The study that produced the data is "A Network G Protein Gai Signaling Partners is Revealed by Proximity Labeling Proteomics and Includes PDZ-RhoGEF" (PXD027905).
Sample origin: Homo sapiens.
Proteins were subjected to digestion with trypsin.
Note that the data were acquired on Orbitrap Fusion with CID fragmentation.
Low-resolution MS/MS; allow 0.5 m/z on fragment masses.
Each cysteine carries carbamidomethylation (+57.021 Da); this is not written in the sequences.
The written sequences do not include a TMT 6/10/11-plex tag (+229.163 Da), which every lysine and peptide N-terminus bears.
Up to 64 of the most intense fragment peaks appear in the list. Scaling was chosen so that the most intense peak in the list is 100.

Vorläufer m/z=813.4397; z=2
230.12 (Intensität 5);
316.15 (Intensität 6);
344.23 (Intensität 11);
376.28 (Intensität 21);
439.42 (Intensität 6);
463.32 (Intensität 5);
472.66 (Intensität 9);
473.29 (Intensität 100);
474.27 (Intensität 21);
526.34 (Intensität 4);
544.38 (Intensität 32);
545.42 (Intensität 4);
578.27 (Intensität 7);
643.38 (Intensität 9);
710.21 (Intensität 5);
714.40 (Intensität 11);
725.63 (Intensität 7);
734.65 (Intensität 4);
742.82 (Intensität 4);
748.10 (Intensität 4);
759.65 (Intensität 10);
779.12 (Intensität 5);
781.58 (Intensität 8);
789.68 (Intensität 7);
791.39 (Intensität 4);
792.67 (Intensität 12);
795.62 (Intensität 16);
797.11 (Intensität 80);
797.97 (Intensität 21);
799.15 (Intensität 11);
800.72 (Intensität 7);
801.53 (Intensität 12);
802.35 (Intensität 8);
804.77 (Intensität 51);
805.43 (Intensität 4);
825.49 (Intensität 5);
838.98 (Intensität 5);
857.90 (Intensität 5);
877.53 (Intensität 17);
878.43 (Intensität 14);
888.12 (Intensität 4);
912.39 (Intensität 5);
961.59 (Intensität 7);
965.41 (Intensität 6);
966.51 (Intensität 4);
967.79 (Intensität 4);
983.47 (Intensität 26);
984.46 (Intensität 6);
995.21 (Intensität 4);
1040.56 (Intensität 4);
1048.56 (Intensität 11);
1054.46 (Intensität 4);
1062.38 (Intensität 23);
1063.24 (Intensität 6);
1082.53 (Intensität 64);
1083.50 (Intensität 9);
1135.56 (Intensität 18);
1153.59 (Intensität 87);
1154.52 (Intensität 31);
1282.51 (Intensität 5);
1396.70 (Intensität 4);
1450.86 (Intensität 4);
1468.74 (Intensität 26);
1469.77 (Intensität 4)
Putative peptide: NFSSCSAVAPK
Est. probability: 0.99
Next best: none
Elemental formula: C65[13C]8H118N16[15N]2O21S; Precursor mass error: -0.0 ppm; Share of listed intensity explained: 58%; From protein: Keratin, type II cuticular Hb5 (KRT85, P78386); Position in protein: 17-27; Protein's organism: Homo sapiens; Order not shown by the fragments: none
Labelled peaks: 316.15 a1, 344.23 b1, 376.28 y1, 463.32 a2, 473.29 y2, 526.34 y3-18, 544.38 y3, 545.42 y3 M+1, 578.27 b3, 643.38 y4, 714.40 y5, 801.53 y6, 804.77 prec-18^2+, 825.49 b5, 912.39 b6, 961.59 y7, 965.41 b7-18, 983.47 b7, 984.46 b7 M+1, 1048.56 y8, 1054.46 a8, 1082.53 b8, 1083.50 b8 M+1, 1135.56 y9, 1153.59 b9, 1154.52 b9 M+1